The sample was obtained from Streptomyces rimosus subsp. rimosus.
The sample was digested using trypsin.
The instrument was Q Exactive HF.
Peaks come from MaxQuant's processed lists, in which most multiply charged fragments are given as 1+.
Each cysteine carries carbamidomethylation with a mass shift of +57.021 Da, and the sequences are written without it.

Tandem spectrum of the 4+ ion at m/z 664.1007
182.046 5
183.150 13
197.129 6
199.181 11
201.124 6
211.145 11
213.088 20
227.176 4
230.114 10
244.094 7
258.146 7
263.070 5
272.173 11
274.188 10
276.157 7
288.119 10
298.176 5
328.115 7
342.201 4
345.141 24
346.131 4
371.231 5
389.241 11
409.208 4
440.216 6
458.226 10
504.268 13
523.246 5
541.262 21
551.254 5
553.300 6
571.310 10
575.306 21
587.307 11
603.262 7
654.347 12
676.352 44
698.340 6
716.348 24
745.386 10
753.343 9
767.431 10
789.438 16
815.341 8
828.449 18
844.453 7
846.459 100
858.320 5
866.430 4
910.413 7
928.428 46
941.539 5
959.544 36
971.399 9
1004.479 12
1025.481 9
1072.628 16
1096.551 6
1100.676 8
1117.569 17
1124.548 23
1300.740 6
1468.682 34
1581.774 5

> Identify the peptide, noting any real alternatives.
IKETDEPDPVTQDILIGLTADLEK (prob. 0.99)

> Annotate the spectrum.
276.157 -> y2+, 389.241 -> y3+, 504.268 -> y4+, 575.306 -> y5+, 676.352 -> y6+, 789.438 -> y7+, 846.459 -> y8+, 959.544 -> y9+, 1072.628 -> y10+, 1300.740 -> y12+, 371.231 -> b3+, 587.307 -> b5+, 716.348 -> b6+, 928.428 -> b8+, 1025.481 -> b9+, 1124.548 -> b10+, 1468.682 -> b13+, 1581.774 -> b14+, 258.146 -> y2-H2O+, 828.449 -> y8-H2O+, 941.539 -> y9-H2O+, 698.340 -> b6-H2O+, 910.413 -> b8-H2O+, 1096.551 -> a10+, 197.129 -> PV internal, 199.181 -> IL-CO internal, 201.124 -> VT internal, 213.088 -> PD internal, 227.176 -> IL internal, 230.114 -> TQ internal, 244.094 -> QD internal, 288.119 -> TAD internal, 298.176 -> PVT internal, 342.201 -> DIL internal, 345.141 -> TQD internal, 409.208 -> PDPV internal, 458.226 -> TQDI internal, 541.262 -> PVTQD internal, 654.347 -> PVTQDI internal

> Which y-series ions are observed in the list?
y2, y3, y4, y5, y6, y7, y8, y9, y10 and y12.

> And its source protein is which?
DNA protection during starvation protein (dps, A0ABY3YXL0), residues 123 to 146.

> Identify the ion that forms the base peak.
m/z 846.459, ion y8+, the last 8 residues (GLTADLEK), charge 1+.

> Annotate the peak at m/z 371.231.
The peak at m/z 371.231 belongs to b3+, i.e. the first 3 residues (IKE), charge 1+.